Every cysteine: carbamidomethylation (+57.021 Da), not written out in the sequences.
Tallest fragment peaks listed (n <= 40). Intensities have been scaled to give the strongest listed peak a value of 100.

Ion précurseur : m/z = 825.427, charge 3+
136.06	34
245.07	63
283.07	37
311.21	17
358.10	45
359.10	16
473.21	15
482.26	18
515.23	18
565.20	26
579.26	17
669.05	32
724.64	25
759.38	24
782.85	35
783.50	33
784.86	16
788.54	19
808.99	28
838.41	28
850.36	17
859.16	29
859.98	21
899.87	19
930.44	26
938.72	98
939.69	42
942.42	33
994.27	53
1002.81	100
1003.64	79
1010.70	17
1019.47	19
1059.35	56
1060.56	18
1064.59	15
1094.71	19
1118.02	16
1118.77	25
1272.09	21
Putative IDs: {"EDLIQCVTQLRPIMESLETAK": "probable"}
PTMs: only the fixed ones; Molecular formula: C105H180N28O36S2; Bonds covered: 8 of 20; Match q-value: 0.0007; Precursor neutral mass: 2473.259 Da; Order taken from the database: T8-R11, P12-K21
Explained peaks:
* 1118.77 = y(10)
* 808.99 = y(14)++
* 938.72 = y(16)++
* 1002.81 = y(17)++
* 669.05 = y(17)+++
* 1059.35 = y(18)++
* 782.85 = y(20)+++
* 245.07 = b(2)
* 358.10 = b(3)
* 759.38 = b(6)
* 942.42 = b(8)-NH3
* 359.10 = b(3) isotope

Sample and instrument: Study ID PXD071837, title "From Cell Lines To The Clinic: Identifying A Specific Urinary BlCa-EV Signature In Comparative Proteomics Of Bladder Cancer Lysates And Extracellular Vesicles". The sample analysed here came from Homo sapiens. The protease used was trypsin. Note that the data were acquired on Orbitrap Eclipse with HCD fragmentation. Fragment m/z values are accurate only to about 0.5.